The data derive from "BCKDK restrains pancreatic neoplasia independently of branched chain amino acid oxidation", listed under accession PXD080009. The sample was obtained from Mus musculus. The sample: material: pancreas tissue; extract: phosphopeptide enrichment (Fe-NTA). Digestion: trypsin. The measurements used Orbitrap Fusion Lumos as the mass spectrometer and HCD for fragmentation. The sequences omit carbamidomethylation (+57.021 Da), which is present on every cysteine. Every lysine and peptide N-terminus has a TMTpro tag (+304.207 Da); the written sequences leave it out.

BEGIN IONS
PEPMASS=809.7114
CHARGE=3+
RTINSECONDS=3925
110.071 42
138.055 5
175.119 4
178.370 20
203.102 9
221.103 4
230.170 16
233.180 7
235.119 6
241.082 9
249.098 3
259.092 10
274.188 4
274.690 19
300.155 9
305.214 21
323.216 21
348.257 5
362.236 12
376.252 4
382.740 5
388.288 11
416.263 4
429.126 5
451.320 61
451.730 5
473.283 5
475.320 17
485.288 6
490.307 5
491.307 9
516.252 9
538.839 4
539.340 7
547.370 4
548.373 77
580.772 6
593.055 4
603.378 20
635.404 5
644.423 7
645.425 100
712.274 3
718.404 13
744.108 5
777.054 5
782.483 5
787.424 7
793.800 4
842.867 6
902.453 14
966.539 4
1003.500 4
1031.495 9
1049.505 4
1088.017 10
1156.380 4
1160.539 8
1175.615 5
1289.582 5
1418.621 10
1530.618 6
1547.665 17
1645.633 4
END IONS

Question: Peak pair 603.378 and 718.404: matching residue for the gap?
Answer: The gap equals 115.026 and corresponds to aspartate (D), which has a residue mass of 115.027.

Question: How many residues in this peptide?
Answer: Its length is 15 residues.

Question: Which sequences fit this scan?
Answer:
- GLQDS[Phospho]DEEEEEHPPK (0.99)

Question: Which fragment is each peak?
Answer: 451.32: y(1) | 548.37: y(2) | 274.69: y(2)(2+) | 645.43: y(3) | 323.22: y(3)(2+) | 782.48: y(4) | 362.24: b(1) | 475.32: b(2) | 603.38: b(3) | 718.40: b(4) | 1645.63: b(11) | 787.42: b(5)-98 | 902.45: b(6)-98 | 1031.50: b(7)-98 | 1160.54: b(8)-98 | 1289.58: b(9)-98 | 1418.62: b(10)-98 | 1547.67: b(11)-98 | 842.87: b(12)-98(2+) | 777.05: p-98(3+) | 235.12: int(HP) | 241.08: int(EE-18) | 259.09: int(EE) | 110.07: imm H | 305.21: tag ion

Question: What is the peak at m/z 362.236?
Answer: That peak, m/z 362.236, is b(1): the first residue (G), charge 1+.

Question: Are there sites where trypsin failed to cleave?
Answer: There are none.

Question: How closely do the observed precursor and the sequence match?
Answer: From the calculated m/z, 809.7118, an error of -0.5 ppm follows.